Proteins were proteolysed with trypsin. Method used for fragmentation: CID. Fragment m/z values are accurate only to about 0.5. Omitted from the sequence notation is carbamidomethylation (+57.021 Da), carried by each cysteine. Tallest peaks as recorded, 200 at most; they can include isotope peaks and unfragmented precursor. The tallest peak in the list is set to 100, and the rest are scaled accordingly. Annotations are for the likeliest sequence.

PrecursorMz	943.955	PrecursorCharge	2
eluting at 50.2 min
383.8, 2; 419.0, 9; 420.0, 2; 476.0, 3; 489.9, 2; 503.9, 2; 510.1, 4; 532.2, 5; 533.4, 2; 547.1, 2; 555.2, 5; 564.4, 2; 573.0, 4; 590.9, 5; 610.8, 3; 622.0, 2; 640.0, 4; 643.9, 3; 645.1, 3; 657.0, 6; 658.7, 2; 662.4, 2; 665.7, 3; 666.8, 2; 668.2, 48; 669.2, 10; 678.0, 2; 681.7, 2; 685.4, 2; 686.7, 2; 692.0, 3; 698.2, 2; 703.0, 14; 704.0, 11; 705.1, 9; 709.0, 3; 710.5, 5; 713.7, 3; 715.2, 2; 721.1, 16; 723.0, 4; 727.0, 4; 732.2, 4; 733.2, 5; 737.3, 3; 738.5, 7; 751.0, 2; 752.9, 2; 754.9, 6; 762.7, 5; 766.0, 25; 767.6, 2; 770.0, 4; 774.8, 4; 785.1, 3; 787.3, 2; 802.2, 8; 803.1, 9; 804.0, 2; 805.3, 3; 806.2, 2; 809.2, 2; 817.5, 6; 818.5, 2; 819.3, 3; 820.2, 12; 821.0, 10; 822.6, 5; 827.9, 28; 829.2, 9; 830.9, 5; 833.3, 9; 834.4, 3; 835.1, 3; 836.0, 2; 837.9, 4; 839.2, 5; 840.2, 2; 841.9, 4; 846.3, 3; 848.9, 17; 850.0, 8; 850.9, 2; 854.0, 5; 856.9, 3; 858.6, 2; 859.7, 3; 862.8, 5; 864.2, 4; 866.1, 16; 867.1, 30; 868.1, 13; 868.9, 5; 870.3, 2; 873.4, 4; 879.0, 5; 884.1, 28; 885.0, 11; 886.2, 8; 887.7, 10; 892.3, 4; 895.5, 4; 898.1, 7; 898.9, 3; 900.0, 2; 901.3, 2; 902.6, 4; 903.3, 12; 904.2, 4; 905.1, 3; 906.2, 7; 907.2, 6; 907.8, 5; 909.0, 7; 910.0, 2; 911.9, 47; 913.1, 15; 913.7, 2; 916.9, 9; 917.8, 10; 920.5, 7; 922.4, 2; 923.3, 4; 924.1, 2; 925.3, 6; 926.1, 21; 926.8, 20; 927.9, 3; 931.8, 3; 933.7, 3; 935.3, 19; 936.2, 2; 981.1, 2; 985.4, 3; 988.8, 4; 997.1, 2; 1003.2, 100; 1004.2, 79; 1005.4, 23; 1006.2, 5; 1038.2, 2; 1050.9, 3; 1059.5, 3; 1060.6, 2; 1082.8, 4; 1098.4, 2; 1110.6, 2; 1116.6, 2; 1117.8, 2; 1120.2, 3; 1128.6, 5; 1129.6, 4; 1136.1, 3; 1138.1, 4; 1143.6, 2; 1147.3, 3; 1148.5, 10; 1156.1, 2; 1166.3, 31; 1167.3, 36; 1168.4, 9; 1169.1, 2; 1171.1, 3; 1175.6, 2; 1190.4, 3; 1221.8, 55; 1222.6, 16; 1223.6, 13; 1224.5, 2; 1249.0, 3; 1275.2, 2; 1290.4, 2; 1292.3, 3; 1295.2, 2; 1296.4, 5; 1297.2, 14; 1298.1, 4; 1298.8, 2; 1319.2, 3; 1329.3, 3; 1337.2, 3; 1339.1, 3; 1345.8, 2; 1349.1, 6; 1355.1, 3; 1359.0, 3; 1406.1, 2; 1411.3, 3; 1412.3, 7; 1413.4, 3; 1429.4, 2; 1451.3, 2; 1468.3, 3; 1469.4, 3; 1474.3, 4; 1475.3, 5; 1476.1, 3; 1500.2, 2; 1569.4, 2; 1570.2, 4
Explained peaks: 419.0: y4, 645.1: y6 +LL, 732.2: y7 +S, 819.3: y8 +S, 906.2: y9 +S, 1003.2: y10 +P, 1166.3: y11 +Y, 887.7: y17^2, 476.0: b5, 721.1: b7 +NM, 884.1: b8 +Y, 981.1: b9 +P, 802.2: y8-17, 573.0: b6-17, 703.0: b7-18, 866.1: b8-18, 867.1: b8-17, 420.0: y4 isotope, 868.1: b8-17 isotope, 885.0: b8 isotope, 1004.2: y10 isotope
Top hit: LGM[+15.9949]GTNMYPSSSLLGQSK (65%) or LGMGTNM[+15.9949]YPSSSLLGQSK (30%)
Positional isomers that this scan does not fully resolve.
Measured neutral mass: 1885.895 Da